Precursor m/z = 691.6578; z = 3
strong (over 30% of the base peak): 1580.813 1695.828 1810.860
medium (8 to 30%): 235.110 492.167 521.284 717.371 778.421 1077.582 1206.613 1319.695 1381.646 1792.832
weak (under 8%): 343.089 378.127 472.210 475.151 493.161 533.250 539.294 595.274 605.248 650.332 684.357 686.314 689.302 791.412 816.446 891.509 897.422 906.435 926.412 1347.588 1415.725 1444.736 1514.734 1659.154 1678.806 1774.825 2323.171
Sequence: DFDDFNLEDALKETSSVK [99%]
Molecular formula: C90H137N21O35; Theoretical neutral mass: 2071.9586 Da; Error: -3.4 ppm; Explained intensity: 83%; Bond coverage: 11 of 17
Labelled peaks:
ion	m/z
y5	521.284
y6	650.332
y7	778.421
y8	891.509
y10	1077.582
y10 2+	539.294
y11	1206.613
y12	1319.695
y13 2+	717.371
y14	1580.813
y15	1695.828
y16	1810.860
b3	378.127
b4	493.161
y13-H2O	1415.725
y15-NH3	1678.806
y16-H2O	1792.832
y16-NH3 2+	897.422
b4-H2O	475.151
a2	235.110
int. DDFN	492.167

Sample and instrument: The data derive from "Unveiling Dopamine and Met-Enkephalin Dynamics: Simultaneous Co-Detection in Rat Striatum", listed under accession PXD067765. Sample organism: Rattus norvegicus. Released neuropeptides captured on C18 microbeads placed on striatal slices, eluted and analysed by nanoLC-nanoESI-TIMS-MS/MS on a Bruker timsTOF Pro 2. The sample: material: striatal slice releasate; extract: C18 microbead capture. The workflow contained no protease digestion step. Mass spectrometer: timsTOF Pro 2.